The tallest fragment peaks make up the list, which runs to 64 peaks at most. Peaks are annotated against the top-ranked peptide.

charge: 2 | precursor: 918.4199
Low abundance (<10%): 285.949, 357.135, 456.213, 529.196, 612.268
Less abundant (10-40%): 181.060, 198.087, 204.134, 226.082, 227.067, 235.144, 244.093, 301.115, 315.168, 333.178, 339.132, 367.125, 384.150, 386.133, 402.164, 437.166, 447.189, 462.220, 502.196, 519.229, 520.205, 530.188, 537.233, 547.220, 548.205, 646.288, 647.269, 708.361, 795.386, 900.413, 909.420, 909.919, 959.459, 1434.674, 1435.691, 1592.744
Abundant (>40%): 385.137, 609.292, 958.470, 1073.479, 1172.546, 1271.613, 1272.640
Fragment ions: {"204.134": "y2", "226.082": "b2-H2O", "227.067": "b2-NH3", "244.093": "b2", "301.115": "b3", "315.168": "y3-H2O", "333.178": "y3", "384.150": "b4-H2O", "385.137": "b4-NH3", "402.164": "b4", "437.166": "DGTY internal", "462.220": "y4", "547.220": "b5-H2O", "548.205": "b5-NH3", "609.292": "y5", "646.288": "b6-H2O", "647.269": "b6-NH3", "708.361": "y6", "795.386": "y7", "909.420": "prec-H2O 2+", "909.919": "prec-NH3 2+", "1073.479": "y9", "1172.546": "y10", "1271.613": "y11", "1434.674": "y12", "1592.744": "y14"}
Assignment: QDGTYVVDYSVFEEGK
Probability: 0.99
Close rivals: n/a
Chemical formula: C82H118N18O30
Calculated mass: 1834.8261 Da
Precursor error: -0.5 ppm
Matched intensity: 65%
Bond coverage: 12 of 15
Neutral mass: 1834.825 Da
Order taken from the database: Q1-D2, D8-Y9, G15-K16

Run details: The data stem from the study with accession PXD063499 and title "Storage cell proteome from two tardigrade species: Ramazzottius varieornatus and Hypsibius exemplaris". Species listed for the study: Ramazzottius varieornatus and Hypsibius exemplaris. Sample details: material: storage cells; treatment: starved 48 h. Protein digestion was performed with trypsin. Instrument: Orbitrap Exploris 480; fragmentation: HCD.